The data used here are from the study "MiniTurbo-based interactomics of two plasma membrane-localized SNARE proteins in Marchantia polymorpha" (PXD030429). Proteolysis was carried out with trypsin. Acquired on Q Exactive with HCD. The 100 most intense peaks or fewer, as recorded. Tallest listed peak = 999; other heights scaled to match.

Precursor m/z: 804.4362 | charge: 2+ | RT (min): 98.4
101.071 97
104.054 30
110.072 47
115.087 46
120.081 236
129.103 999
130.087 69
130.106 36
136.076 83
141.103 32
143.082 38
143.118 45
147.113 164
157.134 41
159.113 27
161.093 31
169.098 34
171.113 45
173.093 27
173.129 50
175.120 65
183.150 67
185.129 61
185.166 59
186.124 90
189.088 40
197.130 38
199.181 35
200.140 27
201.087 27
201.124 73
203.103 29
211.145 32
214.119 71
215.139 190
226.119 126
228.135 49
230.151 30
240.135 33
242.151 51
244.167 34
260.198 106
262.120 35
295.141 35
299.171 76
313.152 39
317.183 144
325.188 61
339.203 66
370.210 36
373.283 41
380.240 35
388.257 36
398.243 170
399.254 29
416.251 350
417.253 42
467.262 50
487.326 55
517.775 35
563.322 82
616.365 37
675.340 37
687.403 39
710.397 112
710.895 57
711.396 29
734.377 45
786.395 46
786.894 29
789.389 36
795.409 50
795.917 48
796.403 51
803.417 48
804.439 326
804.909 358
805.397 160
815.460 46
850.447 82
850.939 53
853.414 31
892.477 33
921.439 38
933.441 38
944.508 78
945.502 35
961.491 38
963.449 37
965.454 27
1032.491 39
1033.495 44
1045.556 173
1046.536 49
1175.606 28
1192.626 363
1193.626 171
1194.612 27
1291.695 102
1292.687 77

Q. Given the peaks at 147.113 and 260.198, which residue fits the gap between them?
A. Spacing 113.085 -> leucine or isoleucine (L/I), residue mass 113.084.

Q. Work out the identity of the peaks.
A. {"101.071": "imm. Q", "120.081": "imm. F", "129.103": "y1-H2O", "130.087": "y1-NH3", "130.106": "y1-H2O 13C", "147.113": "y1", "161.093": "a2", "189.088": "b2", "260.198": "y2", "299.171": "b3-H2O", "317.183": "b3", "373.283": "y3", "388.257": "a4", "398.243": "b4-H2O", "416.251": "b4", "417.253": "b4 13C", "487.326": "y4", "563.322": "b5", "616.365": "y5", "687.403": "y6", "710.397": "y12^2", "710.895": "y12^2 13C", "711.396": "y12^2 13C2", "804.439": "precursor^2", "815.460": "y7", "944.508": "y8", "1045.556": "y9", "1175.606": "y10-NH3", "1192.626": "y10", "1193.626": "y10 13C", "1291.695": "y11"}

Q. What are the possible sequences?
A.
#1 STKVFTEQAENLLK (0.99)

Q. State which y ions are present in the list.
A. y1, y2, y3, y4, y5, y6, y7, y8, y9, y10, y11 and y12.

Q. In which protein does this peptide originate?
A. ATP synthase subunit alpha, chloroplastic (atpA, P06283), residues 478 to 491 (shared; other genes: 1).

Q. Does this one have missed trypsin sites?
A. The enzyme failed to cut after K3, giving a count of 1.

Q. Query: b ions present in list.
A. b2, b3, b4 and b5.